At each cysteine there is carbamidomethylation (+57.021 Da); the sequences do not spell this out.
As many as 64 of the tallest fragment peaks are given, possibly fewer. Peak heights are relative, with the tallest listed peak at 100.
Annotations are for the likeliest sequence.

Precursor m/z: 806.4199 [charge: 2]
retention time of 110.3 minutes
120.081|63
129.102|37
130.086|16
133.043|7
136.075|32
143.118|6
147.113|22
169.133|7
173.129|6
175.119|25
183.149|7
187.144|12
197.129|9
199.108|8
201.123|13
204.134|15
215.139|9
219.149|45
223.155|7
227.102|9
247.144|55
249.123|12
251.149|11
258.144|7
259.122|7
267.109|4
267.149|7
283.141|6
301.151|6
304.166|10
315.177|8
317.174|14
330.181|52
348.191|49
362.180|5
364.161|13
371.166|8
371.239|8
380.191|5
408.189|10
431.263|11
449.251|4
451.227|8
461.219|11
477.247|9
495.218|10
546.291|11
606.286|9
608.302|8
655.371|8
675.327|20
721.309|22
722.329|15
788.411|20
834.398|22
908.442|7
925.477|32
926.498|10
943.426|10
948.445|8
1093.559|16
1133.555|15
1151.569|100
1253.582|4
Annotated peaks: 147.11: y(1) +K, 204.13: y(2) +G, 431.26: y(4) +LN, 546.29: y(5) +D, 675.33: y(6) +E, 788.41: y(7) +L, 925.48: y(8) +H, 1151.57: y(10) +PE, 247.14: b(2) +VF, 348.19: b(3) +T, 129.10: y(1)-H2O, 130.09: y(1)-NH3, 301.15: y(3)-NH3, 908.44: y(8)-NH3, 1133.56: y(10)-H2O, 330.18: b(3)-H2O, 219.15: a(2), 187.14: internal-TL-CO, 197.13: internal-TL-H2O, 199.11: internal-PE-CO, 215.14: internal-TL, 223.16: internal-HL-CO, 227.10: internal-PE, 249.12: internal-FT, 251.15: internal-HL, 267.11: internal-EH, 362.18: internal-EHL-H2O, 364.16: internal-PEH, 380.19: internal-EHL, 477.25: internal-LPEH, 495.22: internal-HLED, 606.29: internal-PEHLE, 721.31: internal-PEHLED, 120.08: immonium F
Assignment: VFTLPEHLEDLNGK [99%]
Modifications: none
Formula: C73H114N18O23
Precursor error: -3.2 ppm
Intensity explained: 70%
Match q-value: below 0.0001
Source protein: Fimbrin, putative (A0A3Q0KEJ8)
Protein positions: 591-604
Observed mass: 1610.825 Da

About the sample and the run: Organism: Schistosoma mansoni. Experimental condition: material: male posterior third (back end); time: adult, 45 days after mouse infection; sex: male. The peptides result from digestion with trypsin.